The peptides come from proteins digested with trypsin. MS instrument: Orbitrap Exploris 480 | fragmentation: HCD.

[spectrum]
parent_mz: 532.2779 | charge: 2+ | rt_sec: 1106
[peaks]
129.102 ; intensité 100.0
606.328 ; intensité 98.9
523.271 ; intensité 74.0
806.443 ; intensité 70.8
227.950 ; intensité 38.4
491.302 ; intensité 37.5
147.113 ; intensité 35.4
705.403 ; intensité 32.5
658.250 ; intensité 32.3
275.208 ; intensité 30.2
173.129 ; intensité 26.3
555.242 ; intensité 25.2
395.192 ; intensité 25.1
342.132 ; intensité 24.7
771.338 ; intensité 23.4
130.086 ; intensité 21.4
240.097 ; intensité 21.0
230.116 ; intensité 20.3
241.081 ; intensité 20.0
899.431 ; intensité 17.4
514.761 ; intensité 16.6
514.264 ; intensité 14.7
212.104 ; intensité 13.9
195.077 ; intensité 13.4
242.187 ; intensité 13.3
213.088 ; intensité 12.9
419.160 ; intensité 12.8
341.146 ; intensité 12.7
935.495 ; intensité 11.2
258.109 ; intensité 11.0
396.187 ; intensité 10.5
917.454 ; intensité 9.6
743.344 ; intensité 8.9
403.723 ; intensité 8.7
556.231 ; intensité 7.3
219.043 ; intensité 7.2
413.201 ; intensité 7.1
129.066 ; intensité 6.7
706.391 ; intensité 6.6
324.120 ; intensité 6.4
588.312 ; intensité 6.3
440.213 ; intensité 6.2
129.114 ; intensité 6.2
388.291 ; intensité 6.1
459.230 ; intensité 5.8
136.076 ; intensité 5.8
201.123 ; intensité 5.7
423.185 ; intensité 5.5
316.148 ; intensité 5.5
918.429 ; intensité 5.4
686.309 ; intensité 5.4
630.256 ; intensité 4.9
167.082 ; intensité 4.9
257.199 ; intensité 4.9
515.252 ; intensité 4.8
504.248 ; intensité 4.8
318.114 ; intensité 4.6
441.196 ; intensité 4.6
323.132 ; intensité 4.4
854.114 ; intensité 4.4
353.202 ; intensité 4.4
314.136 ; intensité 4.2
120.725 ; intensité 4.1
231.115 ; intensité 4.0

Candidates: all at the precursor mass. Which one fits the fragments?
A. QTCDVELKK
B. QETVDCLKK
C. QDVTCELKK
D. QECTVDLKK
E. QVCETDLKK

Option B: QETVDCLKK.

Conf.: secure, 99%
Ion assignments:
147.113: y1
275.208: y2
388.291: y3
491.302: y4
606.328: y5
705.403: y6
353.202: y6++
806.443: y7
403.723: y7++
935.495: y8
258.109: b2
917.454: b8
459.230: b8++
129.102: y1-H2O
130.086: y1-NH3
257.199: y2-H2O
588.312: y5-H2O
240.097: b2-H2O
241.081: b2-NH3
341.146: b3-H2O
342.132: b3-NH3
440.213: b4-H2O
441.196: b4-NH3
555.242: b5-H2O
556.231: b5-NH3
658.250: b6-H2O
771.338: b7-H2O
899.431: b8-H2O
230.116: a2
523.271: parent-H2O++
173.129: internal-TV-CO
201.123: internal-TV
219.043: internal-DC
242.187: internal-LK
316.148: internal-TVD
318.114: internal-VDC
419.160: internal-TVDC